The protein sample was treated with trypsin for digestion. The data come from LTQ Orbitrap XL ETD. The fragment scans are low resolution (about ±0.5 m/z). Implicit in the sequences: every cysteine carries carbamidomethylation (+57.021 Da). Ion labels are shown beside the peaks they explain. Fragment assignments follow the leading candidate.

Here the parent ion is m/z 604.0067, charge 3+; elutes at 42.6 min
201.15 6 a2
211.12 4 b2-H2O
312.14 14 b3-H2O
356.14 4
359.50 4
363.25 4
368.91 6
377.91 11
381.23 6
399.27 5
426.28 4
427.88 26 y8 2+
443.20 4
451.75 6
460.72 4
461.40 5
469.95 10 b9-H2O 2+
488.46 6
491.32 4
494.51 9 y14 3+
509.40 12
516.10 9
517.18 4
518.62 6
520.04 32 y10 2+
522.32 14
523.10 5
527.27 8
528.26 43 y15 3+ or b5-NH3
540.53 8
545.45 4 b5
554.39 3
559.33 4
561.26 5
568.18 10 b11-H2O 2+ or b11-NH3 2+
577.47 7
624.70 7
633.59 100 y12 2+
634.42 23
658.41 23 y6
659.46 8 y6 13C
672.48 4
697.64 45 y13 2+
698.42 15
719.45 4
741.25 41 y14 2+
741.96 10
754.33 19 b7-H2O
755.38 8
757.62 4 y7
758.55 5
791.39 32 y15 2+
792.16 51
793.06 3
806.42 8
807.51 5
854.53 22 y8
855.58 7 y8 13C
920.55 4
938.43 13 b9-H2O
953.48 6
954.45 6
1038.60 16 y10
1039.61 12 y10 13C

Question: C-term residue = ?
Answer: The residue is lysine (K).

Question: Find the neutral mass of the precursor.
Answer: 1808.998 Da. Working: subtract the proton mass 1.00728 from the m/z, then multiply by 3.

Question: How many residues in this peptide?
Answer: It has 17 residues.

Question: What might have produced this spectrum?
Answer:
  EVTSQARPSPVAVEVLK	confident, 99%

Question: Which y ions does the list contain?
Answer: y6, y7, y8, y10, y12, y13, y14 and y15.

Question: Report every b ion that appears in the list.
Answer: b5.

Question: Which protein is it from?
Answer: Flagellar attachment zone protein 1 (TCDM_07343, V5BAB9), residues 125 to 141.

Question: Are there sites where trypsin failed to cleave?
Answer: No site was missed.